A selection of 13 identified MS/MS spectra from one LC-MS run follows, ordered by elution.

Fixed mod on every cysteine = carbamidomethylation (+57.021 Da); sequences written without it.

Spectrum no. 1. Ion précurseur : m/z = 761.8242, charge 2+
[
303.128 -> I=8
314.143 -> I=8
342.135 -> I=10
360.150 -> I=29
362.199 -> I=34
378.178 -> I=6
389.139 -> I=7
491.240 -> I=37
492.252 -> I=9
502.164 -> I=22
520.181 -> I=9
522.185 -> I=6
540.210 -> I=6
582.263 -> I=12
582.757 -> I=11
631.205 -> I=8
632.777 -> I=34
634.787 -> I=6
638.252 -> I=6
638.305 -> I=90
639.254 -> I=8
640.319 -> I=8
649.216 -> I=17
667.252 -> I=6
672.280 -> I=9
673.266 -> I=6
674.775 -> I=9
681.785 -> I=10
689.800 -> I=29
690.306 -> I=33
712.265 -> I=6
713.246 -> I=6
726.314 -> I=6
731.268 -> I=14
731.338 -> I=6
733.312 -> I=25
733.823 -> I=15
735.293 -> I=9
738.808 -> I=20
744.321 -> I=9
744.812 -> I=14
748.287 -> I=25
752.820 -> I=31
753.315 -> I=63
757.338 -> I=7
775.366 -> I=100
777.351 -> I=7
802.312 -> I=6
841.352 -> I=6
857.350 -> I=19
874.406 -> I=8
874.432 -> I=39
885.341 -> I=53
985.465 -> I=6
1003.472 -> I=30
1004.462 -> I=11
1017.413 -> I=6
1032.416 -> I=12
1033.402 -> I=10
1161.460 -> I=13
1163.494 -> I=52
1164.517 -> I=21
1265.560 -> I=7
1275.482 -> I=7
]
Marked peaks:
int(SNT)	303.128
b4-H2O	342.135
b4	360.150
y3	362.199
y4	491.240
b5-H2O	502.164
b5	520.181
y9^2	582.263
b6-H2O	631.205
y10^2	632.777
b11^2	638.252
y5	638.305
b6	649.216
y11^2	689.800
y11^2+i	690.306
b7-NH3	731.268
y12^2	733.312
b7	748.287
p-H2O^2	752.820
p-NH3^2	753.315
y6	775.366
a8	857.350
y7	874.432
b8	885.341
y8-H2O	985.465
y8	1003.472
b9	1032.416
b10	1161.460
y9	1163.494
b11	1275.482
Candidates:
1. GSNTCEVHFENTK, 99%
Chemical formula: C62H95N19O24S; Calculated mass: 1521.6518 Da; Precursor mass error: -11.8 ppm; Precursor neutral mass: 1521.634 Da

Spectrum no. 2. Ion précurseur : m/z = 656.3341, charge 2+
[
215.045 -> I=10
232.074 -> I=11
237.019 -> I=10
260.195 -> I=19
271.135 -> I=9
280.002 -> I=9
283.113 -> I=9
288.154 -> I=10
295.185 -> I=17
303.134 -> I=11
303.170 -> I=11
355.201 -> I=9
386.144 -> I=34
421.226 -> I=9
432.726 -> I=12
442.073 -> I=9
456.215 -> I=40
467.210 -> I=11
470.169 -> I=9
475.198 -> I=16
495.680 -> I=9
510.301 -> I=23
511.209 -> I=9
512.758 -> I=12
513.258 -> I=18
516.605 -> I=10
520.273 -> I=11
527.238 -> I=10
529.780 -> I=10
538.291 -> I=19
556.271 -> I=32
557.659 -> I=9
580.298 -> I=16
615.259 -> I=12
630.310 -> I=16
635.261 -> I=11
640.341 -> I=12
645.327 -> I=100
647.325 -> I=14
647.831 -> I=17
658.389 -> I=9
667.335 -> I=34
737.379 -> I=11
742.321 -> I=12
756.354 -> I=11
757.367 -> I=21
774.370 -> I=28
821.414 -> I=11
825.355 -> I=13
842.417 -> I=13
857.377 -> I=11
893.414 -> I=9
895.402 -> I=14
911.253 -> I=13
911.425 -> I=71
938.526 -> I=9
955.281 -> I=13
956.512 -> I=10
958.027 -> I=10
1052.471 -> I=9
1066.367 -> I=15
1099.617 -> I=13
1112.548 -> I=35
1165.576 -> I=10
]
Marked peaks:
y2	260.195
b3	288.154
int(PQC)	386.144
y7^2	456.215
y8^2	512.758
b5-H2O	520.273
b5	538.291
y9^2	556.271
y5	645.327
p-H2O^2	647.325
p-NH3^2	647.831
b6	667.335
y6-H2O	756.354
y6	774.370
y7-H2O	893.414
y7	911.425
b9	1052.471
b10	1165.576
Candidates:
1. SISIHEPQCLK, 99%
Chemical formula: C56H94N16O18S; Calculated mass: 1310.6653 Da; Precursor mass error: -8.9 ppm; Precursor neutral mass: 1310.654 Da

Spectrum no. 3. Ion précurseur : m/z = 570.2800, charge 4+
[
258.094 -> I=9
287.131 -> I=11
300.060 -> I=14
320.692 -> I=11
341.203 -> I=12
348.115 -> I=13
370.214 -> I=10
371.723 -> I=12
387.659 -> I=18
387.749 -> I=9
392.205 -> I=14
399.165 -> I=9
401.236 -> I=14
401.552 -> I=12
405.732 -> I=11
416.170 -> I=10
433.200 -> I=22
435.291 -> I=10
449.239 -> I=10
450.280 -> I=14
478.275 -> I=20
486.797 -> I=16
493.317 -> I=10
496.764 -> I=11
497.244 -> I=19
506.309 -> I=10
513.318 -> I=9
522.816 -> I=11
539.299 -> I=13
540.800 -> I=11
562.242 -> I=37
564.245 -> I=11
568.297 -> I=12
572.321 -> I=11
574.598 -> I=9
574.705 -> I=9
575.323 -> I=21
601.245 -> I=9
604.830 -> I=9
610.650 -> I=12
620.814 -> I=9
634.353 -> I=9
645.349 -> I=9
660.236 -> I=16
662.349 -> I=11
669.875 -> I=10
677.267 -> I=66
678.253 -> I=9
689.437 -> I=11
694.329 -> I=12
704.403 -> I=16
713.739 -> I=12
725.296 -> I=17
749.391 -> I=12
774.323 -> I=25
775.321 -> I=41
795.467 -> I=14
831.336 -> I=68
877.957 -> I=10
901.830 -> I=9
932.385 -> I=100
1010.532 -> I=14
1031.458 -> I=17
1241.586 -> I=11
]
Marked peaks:
y2-NH3	287.131
y6^2	387.659
y7^2	416.170
y3	433.200
int(HAIK)	450.280
y4	562.242
int(PGVHAI)	575.323
y5-NH3	660.236
y5	677.267
b7	725.296
y6	774.323
y7	831.336
y8	932.385
y9	1031.458
y11	1241.586
Candidates:
1. CSSPGVHAIKPIVTGPDEEER, 90%
Chemical formula: C96H156N28O34S; Calculated mass: 2277.1059 Da; Precursor mass error: -6.6 ppm; Precursor neutral mass: 2277.091 Da

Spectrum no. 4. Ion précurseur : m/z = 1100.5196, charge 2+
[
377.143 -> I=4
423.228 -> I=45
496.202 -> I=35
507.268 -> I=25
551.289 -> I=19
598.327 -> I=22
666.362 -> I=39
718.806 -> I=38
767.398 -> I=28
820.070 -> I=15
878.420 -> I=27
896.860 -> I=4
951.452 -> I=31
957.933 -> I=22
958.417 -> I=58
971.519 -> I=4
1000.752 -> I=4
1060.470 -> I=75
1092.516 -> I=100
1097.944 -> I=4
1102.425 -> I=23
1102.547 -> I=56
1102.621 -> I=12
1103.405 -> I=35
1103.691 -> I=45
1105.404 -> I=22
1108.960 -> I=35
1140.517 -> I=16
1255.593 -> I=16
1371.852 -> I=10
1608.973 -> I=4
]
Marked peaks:
b4	423.228
b8	767.398
b9-H2O	878.420
y18^2	957.933
y10	1060.470
Candidates:
1. TAIHTAATEMLGGPGIESQCR, 90%
Chemical formula: C90H150N28O32S2; Calculated mass: 2199.0412 Da; Precursor mass error: -7.5 ppm; Precursor neutral mass: 2199.025 Da

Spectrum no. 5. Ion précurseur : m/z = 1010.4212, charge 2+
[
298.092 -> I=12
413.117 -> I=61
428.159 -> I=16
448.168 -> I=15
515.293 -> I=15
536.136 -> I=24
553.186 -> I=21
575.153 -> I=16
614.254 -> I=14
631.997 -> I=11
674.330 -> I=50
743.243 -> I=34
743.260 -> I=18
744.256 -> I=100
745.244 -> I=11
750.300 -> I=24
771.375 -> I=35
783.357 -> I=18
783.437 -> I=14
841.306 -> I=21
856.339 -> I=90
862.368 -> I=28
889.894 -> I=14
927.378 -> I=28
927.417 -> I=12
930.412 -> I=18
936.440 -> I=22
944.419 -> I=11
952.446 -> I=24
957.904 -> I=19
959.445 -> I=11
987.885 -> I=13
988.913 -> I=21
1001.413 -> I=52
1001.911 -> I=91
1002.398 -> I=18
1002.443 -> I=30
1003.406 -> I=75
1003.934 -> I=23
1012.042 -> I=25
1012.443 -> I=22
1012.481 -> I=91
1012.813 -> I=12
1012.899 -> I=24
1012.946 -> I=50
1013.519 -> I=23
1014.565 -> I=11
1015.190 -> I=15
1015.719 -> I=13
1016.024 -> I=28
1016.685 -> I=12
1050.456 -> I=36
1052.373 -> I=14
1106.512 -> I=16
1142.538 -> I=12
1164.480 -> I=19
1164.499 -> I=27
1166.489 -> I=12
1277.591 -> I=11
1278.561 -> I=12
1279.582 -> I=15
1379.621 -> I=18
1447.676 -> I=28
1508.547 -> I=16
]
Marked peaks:
b2	298.092
b3	413.117
y5	674.330
b6	743.260
b7	856.339
y15^2	930.412
p-H2O^2	1001.413
p-NH3^2	1001.911
y8	1050.456
y9	1164.499
y10	1277.591
y12	1447.676
Candidates:
1. CHDCAVINDFNCPEIR, 99%
Chemical formula: C82H126N26O28S3; Calculated mass: 2018.8397 Da; Precursor mass error: -5.9 ppm; Precursor neutral mass: 2018.828 Da

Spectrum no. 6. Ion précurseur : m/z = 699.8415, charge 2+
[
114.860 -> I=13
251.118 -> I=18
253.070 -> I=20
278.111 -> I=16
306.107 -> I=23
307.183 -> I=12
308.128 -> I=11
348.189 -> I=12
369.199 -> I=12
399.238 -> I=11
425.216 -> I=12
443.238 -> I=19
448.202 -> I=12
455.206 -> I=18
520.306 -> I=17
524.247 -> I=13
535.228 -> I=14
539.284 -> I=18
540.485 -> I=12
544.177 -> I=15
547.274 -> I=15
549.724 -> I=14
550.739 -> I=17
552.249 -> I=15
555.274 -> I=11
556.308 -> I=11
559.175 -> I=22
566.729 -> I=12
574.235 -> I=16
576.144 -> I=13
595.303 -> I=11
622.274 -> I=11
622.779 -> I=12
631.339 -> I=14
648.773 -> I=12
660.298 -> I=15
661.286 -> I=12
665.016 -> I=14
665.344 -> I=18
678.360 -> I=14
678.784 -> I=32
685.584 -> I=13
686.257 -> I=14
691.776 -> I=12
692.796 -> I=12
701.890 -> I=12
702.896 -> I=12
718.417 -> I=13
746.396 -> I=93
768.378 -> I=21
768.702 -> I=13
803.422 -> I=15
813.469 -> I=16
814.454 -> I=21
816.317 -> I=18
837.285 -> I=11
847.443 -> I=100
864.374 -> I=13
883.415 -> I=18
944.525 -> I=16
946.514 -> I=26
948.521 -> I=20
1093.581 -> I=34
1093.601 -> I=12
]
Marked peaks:
a3	278.111
b3	306.107
int(FVT)	348.189
y4	520.306
a5	524.247
b5	552.249
y5-H2O	631.339
y6	746.396
y7	847.443
y8	946.514
y9	1093.581
Candidates:
1. SSMFVTPEPIYK, 90%
Chemical formula: C65H99N13O19S; Calculated mass: 1397.6901 Da; Precursor mass error: -15.5 ppm; Precursor neutral mass: 1397.668 Da

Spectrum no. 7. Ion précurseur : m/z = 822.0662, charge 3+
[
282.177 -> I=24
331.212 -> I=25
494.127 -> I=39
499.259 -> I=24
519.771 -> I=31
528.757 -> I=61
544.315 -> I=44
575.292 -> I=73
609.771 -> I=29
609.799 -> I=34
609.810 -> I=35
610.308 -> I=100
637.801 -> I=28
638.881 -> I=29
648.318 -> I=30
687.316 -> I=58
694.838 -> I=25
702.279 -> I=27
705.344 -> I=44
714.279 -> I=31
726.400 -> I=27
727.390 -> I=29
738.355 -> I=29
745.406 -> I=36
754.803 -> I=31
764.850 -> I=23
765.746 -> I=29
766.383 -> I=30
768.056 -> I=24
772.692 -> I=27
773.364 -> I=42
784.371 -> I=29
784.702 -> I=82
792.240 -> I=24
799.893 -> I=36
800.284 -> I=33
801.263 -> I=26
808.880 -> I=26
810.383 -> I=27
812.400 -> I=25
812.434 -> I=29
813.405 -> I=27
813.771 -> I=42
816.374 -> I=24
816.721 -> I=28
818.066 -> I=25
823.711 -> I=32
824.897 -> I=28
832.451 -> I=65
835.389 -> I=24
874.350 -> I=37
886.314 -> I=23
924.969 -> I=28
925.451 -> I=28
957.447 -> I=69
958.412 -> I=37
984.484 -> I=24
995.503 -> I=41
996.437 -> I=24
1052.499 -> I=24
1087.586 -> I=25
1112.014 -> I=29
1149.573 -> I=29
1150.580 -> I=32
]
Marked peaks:
y4	499.259
y9-H2O^2	519.771
y9^2	528.757
y6	726.400
y20^3	784.371
y14^2	799.893
p-NH3^3	816.374
y16^2	924.969
b16-NH3^2	925.451
y8	957.447
y19^2	1112.014
Candidates:
1. LQCVDLHIISNDVCAQVHSQK, 90%
Chemical formula: C103H170N32O34S2; Calculated mass: 2463.1999 Da; Precursor mass error: -9.4 ppm; Precursor neutral mass: 2463.177 Da

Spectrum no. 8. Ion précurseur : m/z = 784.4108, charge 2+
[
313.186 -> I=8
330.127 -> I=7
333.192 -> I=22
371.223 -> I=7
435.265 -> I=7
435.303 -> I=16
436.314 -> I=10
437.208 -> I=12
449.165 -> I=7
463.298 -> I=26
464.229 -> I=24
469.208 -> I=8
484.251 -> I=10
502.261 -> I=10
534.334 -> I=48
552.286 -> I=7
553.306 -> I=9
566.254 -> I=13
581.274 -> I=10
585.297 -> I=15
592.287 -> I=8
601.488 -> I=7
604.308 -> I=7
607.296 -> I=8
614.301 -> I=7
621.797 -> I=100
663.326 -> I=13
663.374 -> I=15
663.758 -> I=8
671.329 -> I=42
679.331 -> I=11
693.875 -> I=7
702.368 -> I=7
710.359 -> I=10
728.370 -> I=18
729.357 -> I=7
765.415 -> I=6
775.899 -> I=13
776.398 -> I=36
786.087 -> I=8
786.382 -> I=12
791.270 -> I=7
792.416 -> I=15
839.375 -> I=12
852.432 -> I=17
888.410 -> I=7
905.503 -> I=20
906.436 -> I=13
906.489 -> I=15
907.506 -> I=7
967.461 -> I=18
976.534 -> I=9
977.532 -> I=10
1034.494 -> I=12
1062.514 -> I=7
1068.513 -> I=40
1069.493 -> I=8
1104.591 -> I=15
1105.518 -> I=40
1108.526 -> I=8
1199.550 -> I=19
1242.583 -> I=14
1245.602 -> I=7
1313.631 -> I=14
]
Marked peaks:
int(LAQ)	313.186
int(AEE)	330.127
y2	333.192
a4	435.303
int(VHAE)	437.208
b4	463.298
y3	464.229
b5	534.334
y4	592.287
y10^2	621.797
y5	663.326
b6	663.374
y11^2	671.329
p-NH3^2	775.899
y6	776.398
b7	792.416
y7-NH3	888.410
b8	905.503
b9	976.534
b9+i	977.532
y8	1034.494
b10	1104.591
y9	1105.518
y10	1242.583
Candidates:
1. LIVHAEELAQMWK, 99%
Chemical formula: C72H114N18O19S; Calculated mass: 1566.8228 Da; Precursor mass error: -10.1 ppm; Precursor neutral mass: 1566.807 Da

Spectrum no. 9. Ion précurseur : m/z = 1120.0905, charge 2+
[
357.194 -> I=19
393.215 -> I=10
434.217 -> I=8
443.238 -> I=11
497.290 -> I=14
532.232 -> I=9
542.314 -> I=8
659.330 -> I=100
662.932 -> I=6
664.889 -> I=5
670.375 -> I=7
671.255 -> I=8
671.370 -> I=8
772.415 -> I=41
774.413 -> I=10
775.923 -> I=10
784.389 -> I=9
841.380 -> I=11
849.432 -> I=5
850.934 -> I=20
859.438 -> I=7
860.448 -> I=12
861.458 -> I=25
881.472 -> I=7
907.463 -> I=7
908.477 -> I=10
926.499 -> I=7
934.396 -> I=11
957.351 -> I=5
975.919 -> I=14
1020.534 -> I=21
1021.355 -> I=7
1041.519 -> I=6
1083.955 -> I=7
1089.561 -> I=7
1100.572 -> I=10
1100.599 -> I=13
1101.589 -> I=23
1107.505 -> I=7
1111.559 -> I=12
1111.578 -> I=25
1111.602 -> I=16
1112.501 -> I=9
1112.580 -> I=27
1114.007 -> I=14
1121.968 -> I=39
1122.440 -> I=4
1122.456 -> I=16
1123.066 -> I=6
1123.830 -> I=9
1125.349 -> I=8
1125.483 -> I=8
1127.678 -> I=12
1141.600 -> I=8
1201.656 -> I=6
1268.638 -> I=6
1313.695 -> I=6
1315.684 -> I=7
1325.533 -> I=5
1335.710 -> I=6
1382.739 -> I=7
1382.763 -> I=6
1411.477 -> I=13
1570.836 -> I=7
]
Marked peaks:
y4	434.217
b4	443.238
b5	542.314
y6	659.330
b6	670.375
y7	772.415
y15^2	849.432
y8	859.438
b8-H2O	908.477
b8	926.499
y10	1100.599
p-NH3^2	1111.578
y12	1313.695
Candidates:
1. SIELVQQQNVQLSLPQATDK, 90%
Chemical formula: C96H163N27O34; Calculated mass: 2238.1856 Da; Precursor mass error: -8.5 ppm; Precursor neutral mass: 2238.166 Da

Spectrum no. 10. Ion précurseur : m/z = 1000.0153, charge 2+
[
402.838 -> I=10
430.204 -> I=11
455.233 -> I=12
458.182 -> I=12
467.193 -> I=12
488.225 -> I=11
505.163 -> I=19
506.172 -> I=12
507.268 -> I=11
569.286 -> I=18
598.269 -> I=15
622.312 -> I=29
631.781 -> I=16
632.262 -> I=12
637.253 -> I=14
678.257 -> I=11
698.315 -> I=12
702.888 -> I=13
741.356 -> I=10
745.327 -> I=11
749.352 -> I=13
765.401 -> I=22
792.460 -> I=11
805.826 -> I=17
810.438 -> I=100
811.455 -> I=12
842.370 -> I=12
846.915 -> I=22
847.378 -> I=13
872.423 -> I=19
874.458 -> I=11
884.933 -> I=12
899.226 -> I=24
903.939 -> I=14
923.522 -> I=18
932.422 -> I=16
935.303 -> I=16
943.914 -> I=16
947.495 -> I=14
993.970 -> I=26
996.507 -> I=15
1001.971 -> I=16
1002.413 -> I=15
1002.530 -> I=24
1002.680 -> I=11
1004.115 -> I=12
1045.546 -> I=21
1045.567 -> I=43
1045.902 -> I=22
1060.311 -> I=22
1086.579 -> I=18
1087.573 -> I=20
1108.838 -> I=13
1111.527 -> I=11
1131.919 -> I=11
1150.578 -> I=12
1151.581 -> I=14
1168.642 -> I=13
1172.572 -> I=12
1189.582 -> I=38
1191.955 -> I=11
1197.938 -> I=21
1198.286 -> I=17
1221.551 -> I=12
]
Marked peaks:
b4	505.163
y7	810.438
y8	923.522
y9	1086.579
y9+i	1087.573
b10	1189.582
Candidates:
1. ECSQPVLVYIPPQAELR, 90%
Chemical formula: C89H143N23O27S; Calculated mass: 1998.0244 Da; Precursor mass error: -4.2 ppm; Precursor neutral mass: 1998.016 Da

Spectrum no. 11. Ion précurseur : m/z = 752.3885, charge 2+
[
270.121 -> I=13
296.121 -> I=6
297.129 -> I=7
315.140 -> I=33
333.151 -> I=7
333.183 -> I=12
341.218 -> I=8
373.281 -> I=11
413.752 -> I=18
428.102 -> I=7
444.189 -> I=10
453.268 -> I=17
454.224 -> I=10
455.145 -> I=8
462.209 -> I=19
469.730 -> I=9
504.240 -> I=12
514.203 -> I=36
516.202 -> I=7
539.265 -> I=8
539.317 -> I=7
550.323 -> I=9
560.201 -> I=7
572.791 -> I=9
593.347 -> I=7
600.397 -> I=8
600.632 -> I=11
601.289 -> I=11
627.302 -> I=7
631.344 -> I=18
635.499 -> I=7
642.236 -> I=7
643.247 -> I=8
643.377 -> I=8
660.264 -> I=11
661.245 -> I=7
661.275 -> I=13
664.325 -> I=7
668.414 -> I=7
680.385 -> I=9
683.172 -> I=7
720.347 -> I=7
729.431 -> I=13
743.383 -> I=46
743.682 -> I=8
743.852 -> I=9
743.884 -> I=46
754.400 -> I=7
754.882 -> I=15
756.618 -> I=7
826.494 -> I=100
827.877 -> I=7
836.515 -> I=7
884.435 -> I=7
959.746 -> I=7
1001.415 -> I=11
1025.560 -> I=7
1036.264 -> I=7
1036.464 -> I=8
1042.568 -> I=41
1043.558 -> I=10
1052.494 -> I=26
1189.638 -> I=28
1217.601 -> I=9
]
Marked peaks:
b2-H2O	297.129
b2	315.140
int(NIL)	341.218
y3	373.281
y7^2	413.752
int(PENI)	454.224
b3	462.209
y5	600.397
b5-H2O	660.264
b5-NH3	661.245
y6	729.431
p-H2O^2	743.383
p-NH3^2	743.884
y7	826.494
y9	1042.568
y10	1189.638
Candidates:
1. QWFSEPENILIK, 90%
Chemical formula: C71H106N16O20; Calculated mass: 1502.7769 Da; Precursor mass error: -9.6 ppm; Precursor neutral mass: 1502.762 Da

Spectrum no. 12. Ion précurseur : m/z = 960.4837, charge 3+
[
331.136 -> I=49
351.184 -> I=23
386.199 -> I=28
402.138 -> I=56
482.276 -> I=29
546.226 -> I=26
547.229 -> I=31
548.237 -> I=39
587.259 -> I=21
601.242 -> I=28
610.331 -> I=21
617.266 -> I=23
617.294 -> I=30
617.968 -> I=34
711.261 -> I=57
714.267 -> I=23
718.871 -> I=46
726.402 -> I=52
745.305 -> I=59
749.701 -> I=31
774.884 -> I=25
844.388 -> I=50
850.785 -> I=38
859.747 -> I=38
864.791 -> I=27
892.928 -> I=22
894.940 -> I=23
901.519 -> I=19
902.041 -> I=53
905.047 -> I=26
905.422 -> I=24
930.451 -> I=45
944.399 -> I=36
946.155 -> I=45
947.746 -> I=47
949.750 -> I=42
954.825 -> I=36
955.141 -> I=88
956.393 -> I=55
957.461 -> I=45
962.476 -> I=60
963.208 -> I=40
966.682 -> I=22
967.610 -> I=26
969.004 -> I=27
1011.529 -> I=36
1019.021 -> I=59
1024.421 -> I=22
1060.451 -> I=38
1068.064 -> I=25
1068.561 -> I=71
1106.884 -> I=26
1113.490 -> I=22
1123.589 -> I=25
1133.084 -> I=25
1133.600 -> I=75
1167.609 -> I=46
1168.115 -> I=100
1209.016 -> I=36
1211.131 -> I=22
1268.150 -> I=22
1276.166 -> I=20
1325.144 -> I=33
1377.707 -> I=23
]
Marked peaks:
b3	331.136
y4	482.276
b5	546.226
y6	610.331
b6	617.266
y13^2	718.871
y14-NH3^2	774.884
b8	844.388
p-NH3^3	954.825
b9	957.461
y19^2	1068.064
y20-NH3^2	1123.589
y21^2	1167.609
y21^2+i	1168.115
Candidates:
1. ACVNTAQVLPFLEPCTQQVLGAHIGR, 90%
Chemical formula: C125H203N37O37S2; Calculated mass: 2878.4582 Da; Precursor mass error: -10.0 ppm; Precursor neutral mass: 2878.429 Da

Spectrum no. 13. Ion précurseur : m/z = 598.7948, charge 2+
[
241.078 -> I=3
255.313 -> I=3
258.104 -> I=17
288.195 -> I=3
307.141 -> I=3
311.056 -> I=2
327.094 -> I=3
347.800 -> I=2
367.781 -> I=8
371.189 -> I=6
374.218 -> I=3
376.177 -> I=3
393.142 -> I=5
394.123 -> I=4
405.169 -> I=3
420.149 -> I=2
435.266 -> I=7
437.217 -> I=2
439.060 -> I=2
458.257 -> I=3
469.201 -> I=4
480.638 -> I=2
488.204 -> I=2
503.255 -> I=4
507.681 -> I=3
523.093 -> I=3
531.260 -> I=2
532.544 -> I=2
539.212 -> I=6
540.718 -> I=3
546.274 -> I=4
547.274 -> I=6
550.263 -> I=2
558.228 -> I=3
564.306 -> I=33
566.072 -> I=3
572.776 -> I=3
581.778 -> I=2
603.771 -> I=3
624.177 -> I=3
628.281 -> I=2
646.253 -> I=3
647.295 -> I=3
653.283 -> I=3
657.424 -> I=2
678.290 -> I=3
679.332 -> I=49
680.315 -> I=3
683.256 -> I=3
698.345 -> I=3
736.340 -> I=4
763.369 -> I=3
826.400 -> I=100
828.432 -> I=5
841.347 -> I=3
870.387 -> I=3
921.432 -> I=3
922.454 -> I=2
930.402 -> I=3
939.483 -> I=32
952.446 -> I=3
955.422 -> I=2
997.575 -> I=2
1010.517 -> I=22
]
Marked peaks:
b3	258.104
b4	371.189
y3	435.266
y4-NH3	547.274
y4	564.306
y5	679.332
y6	826.400
y7-NH3	922.454
y7	939.483
y8	1010.517
Candidates:
1. DAALFDEFLR, 99%
Chemical formula: C55H81N13O17; Calculated mass: 1195.5873 Da; Precursor mass error: -10.3 ppm; Precursor neutral mass: 1195.575 Da

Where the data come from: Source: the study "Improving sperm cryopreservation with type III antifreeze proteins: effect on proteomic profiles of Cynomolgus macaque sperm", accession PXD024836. Sample details: organism: Macaca fascicularis; material: sperm. Protein digestion was performed with trypsin. For these measurements the instrument was timsTOF Pro.